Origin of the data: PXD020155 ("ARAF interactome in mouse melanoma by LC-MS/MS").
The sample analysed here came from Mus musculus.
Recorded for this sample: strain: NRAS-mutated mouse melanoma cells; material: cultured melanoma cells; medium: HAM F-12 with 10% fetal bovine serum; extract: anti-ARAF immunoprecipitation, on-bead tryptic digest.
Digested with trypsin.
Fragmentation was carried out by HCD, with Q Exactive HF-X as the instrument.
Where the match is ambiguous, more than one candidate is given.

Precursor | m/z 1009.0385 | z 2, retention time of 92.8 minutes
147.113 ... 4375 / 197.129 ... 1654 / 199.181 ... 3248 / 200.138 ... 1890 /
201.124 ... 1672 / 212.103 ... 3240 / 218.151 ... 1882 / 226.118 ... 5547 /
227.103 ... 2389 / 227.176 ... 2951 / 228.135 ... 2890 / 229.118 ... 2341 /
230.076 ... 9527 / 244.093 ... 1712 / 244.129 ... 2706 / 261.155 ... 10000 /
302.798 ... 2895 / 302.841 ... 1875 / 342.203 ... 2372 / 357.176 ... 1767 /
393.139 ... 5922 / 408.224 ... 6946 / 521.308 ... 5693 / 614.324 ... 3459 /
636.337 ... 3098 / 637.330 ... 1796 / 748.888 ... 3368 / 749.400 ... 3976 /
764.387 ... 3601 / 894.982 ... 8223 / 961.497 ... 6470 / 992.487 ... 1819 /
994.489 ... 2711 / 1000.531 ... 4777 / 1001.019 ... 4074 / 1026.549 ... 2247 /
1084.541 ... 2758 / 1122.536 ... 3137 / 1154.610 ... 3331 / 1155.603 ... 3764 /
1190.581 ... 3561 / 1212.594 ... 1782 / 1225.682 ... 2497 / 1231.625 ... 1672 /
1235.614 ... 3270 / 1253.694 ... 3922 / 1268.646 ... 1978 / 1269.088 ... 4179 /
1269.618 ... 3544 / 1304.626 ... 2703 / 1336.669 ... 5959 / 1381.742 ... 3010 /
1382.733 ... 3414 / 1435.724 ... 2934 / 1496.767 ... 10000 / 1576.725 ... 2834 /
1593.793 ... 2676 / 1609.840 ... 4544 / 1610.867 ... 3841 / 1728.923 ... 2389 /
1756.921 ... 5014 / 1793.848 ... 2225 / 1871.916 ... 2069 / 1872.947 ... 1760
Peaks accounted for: 147.113 y1 +K; 261.155 y2 +N; 408.224 y3 +F; 521.308 y4 +L; 636.337 y5 +D; 764.387 y6 +Q; 894.982 y15++; 229.118 b2 +ID; 342.203 b3 +I; 1026.549 b9; 1154.610 b10 +Q; 1253.694 b11 +V; 1381.742 b12 +Q; 1496.767 b13 +D; 748.888 b13++; 1609.840 b14 +L; 1756.921 b15 +F; 244.129 y2-NH3; 201.124 a2; 1225.682 a11; 1728.923 a15; 1000.531 precursor-NH3++; 357.176 int(EQV)
Potential peptides:
- IDIANTLREQVQDLFNK 99%
Precursor error: -0.8 ppm
Bond coverage: 10 of 16
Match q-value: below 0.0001
Measured neutral mass: 2016.062 Da
Order not shown by the fragments: I1-D2, A4-E9